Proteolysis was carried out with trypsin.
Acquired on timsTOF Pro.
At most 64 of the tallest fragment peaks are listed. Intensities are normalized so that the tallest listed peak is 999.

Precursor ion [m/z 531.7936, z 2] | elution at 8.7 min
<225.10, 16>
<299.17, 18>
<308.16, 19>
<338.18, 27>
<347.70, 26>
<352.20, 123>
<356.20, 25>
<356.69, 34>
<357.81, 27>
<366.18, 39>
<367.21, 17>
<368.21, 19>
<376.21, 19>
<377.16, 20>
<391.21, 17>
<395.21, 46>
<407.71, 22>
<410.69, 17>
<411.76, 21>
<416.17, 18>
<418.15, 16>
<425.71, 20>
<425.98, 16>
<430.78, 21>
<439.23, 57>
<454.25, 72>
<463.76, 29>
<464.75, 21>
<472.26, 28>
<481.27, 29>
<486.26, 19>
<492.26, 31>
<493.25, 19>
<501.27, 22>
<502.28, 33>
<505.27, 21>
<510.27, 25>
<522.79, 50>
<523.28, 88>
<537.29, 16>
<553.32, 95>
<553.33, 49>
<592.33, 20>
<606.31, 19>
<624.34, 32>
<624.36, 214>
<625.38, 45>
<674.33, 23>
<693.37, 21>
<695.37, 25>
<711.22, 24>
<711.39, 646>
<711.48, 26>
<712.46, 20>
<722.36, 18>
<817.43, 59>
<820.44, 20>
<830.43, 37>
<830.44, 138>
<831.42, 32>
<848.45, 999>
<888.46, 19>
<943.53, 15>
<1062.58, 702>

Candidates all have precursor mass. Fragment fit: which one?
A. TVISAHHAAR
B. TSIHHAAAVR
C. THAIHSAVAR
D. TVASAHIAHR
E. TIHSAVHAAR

Final answer: E, TIHSAVHAAR.

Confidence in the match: firm, 99%
What each peak is: y8 (848.45) | parent (1062.58) | y7 (711.39) | y6 (624.36) | y8-H2O (830.44) | b3 (352.20) | y5 (553.32) | parent-NH3^2 (523.28) | y4 (454.25) | b8 (817.43) | b4 (439.23) | parent-H2O^2 (522.79) | y8-NH3 (831.42) | b5-H2O (492.26) | y9^2 (481.27) | y9-H2O^2 (472.26) | internal IHS (338.18) | y7^2 (356.20) | b5 (510.27) | y7-H2O (693.37) | b9 (888.46) | internal HS (225.10) | y9-H2O (943.53)